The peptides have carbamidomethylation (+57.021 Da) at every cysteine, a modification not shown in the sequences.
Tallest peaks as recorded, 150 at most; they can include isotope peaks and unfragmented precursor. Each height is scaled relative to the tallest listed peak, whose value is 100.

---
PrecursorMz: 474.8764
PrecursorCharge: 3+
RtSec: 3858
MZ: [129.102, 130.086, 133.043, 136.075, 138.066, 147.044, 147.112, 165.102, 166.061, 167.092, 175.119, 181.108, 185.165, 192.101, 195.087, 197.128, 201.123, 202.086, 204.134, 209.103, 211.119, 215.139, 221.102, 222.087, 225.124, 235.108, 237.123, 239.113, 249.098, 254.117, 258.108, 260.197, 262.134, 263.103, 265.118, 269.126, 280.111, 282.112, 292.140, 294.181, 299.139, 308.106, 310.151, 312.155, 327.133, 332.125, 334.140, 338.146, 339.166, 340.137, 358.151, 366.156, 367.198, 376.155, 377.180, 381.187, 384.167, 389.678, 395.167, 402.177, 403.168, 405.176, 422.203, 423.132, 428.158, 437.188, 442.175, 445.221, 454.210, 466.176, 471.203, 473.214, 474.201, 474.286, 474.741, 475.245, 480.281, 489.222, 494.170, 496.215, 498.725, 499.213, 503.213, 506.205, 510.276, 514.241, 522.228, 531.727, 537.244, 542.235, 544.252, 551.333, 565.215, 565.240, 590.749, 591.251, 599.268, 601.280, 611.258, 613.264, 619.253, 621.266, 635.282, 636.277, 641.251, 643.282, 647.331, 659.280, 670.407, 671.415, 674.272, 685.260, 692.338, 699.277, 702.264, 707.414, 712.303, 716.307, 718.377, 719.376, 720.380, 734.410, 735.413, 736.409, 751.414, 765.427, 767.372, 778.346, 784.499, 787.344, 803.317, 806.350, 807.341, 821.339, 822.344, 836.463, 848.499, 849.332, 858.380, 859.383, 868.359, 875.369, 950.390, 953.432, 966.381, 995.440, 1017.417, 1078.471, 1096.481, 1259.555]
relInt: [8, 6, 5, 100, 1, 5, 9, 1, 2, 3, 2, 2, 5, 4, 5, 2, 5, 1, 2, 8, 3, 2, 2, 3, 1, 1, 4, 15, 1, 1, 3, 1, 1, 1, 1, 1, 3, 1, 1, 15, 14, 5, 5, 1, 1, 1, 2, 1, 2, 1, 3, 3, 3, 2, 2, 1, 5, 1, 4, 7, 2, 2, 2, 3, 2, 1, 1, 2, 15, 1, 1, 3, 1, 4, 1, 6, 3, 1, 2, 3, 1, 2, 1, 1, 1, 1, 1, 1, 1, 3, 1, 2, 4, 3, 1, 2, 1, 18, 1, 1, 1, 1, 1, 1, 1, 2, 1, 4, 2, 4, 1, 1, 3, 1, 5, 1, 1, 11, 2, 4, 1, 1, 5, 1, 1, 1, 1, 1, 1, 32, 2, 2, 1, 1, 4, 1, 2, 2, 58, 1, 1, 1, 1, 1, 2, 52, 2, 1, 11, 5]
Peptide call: YYTHAADFCFK (99%)
Molecular formula: C67H87N15O18S | Error: -0.0 ppm | Explained intensity: 71% | Bonds covered: 10 of 10 | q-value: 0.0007 | Protein match: Sorbitol dehydrogenase (g.20184, A0A1B6FHW6)
What each peak is: 129.102 [y1-H2O], 130.086 [y1-NH3], 133.043 [imm C(cam)], 136.075 [imm Y], 147.112 [y1], 181.108 [int HA-CO], 209.103 [int HA], 211.119 [int TH-CO], 221.102 [int TH-H2O], 235.108 [int DF-CO], 237.123 [int YT-CO], 239.113 [int TH], 258.108 [int AAD], 263.103 [int DF], 265.118 [int YT], 280.111 [int FC-CO], 292.140 [int THA-H2O], 294.181 [y2], 299.139 [a2], 308.106 [int FC], 310.151 [int THA], 327.133 [b2], 334.140 [int ADF], 381.187 [int THAA], 384.167 [int YTH-H2O], 395.167 [int HAAD], 402.177 [int YTH], 405.176 [int AADF], 423.132 [int DFC], 437.188 [y3-NH3], 454.210 [y3], 473.214 [int YTHA], 489.222 [y8-H2O^2], 494.170 [int ADFC], 537.244 [a4], 565.240 [b4], 601.280 [y4], 636.277 [b5], 699.277 [y5-NH3], 716.307 [y5], 787.344 [y6], 822.344 [b7], 858.380 [y7], 859.383 [y7 iso1], 995.440 [y8], 1078.471 [y9-H2O], 1096.481 [y9], 1259.555 [y10]

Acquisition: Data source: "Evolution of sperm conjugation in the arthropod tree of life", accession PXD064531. The proteins had been digested by trypsin. The instrument was Orbitrap Fusion Lumos.